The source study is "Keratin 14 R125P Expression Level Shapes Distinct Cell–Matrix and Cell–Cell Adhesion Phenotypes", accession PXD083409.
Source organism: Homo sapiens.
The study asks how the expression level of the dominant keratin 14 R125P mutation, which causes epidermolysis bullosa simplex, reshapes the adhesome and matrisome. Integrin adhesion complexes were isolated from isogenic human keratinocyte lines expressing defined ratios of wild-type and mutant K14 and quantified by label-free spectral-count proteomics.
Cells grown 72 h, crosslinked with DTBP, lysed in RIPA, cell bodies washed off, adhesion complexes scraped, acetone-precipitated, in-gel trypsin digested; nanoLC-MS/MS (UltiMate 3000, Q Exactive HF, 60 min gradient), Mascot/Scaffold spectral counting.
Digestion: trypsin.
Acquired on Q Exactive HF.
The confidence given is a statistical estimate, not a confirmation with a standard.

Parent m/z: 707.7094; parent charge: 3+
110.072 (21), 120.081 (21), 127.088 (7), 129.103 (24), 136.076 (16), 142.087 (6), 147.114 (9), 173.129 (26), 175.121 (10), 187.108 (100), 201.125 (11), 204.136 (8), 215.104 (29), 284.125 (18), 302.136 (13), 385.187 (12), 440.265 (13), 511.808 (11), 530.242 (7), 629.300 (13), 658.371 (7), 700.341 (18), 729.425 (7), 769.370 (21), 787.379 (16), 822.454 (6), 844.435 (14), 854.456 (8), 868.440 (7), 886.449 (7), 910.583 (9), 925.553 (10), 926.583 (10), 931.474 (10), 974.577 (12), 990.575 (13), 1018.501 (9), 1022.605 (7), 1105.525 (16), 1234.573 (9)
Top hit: DVSLGGC[Carbamidomethyl]SLNKPPFLM[Dioxidation]LLK (low, 40%)
Measured neutral mass: 2120.106 Da
Fragment ions:
a2	187.108
b2	215.104
y1-H2O	129.103
imm F	120.081
b3-H2O	284.125
b3	302.136
y8	990.575
b17 2+	931.474
y1	147.114